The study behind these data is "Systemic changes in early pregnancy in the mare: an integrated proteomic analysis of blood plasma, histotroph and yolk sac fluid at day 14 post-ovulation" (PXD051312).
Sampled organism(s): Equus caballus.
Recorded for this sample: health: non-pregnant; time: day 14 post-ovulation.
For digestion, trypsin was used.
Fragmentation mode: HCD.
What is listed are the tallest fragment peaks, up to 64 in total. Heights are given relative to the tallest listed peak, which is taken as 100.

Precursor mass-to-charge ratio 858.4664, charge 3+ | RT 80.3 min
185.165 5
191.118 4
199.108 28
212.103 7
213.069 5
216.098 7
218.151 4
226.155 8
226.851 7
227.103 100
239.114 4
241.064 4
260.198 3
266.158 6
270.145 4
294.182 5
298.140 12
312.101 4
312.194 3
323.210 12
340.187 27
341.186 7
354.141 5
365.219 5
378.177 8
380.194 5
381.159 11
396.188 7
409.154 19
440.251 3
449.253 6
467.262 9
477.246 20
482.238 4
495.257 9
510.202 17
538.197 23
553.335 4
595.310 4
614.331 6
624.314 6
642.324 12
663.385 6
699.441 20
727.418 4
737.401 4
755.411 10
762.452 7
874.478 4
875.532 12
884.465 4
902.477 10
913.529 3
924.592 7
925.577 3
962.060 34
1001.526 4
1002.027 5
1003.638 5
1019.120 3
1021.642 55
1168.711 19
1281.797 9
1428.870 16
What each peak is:
- 260.198: y2+
- 699.441: y6+
- 924.592: y8+
- 1021.642: y9+
- 1168.711: y10+
- 1281.797: y11+
- 1428.870: y12+
- 913.529: y17++
- 962.060: y18++
- 241.064: b2+
- 312.101: b3+
- 409.154: b4+
- 538.197: b5+
- 1003.638: y9-H2O+
- 213.069: a2+
- 381.159: a4+
- 510.202: a5+
- 212.103: internal-PGG
- 298.140: internal-APE
- 323.210: internal-PPK
- 340.187: internal-PEL
- 396.188: internal-PGGPS
- 440.251: internal-PKDV
- 495.257: internal-PGGPSV
- 553.335: internal-PKDVL
- 663.385: internal-PPKPKD
Top hit: C[Pyro-carbamidomethyl]PAPELPGGPSVFIFPPKPKDVLK [fair, 75%]